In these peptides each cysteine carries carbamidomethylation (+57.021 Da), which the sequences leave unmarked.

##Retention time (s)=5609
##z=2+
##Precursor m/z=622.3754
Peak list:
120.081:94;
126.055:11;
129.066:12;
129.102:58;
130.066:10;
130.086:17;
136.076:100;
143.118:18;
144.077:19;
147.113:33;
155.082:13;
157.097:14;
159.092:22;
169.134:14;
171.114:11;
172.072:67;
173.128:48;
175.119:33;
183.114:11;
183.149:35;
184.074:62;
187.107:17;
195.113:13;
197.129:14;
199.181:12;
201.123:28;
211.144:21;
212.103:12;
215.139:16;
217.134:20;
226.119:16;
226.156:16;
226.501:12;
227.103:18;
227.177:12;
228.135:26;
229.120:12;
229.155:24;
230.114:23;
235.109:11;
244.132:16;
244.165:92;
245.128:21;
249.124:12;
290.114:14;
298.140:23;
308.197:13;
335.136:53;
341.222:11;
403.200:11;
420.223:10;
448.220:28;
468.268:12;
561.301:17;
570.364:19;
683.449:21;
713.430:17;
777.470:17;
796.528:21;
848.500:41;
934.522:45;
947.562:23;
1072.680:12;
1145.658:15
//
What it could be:
1. [+43.0058]-QYLLLGGLVPK, probability 90%
Molecular formula: C59H98N14O15
Explained intensity: 39%
Cleavages seen: 7 of 10
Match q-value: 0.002
Precursor neutral mass: 1242.736 Da
Order not shown by the fragments: G6-V9
Marked peaks:
* 129.102 = y1-H2O
* 130.086 = y1-NH3
* 136.076 = Y immonium
* 144.077 = a1
* 147.113 = y1
* 172.072 = b1
* 226.156 = y2-H2O
* 228.135 = LGG internal
* 244.165 = y2
* 335.136 = b2
* 341.222 = LLGG internal
* 420.223 = a3
* 448.220 = b3
* 561.301 = b4
* 570.364 = y6
* 683.449 = y7
* 796.528 = y8
* 1072.680 = y10

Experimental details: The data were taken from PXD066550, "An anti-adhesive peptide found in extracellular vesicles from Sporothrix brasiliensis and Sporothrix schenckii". The analysed material came from Sporothrix sp. Protease: trypsin. Measured on Orbitrap Exploris 480 (HCD).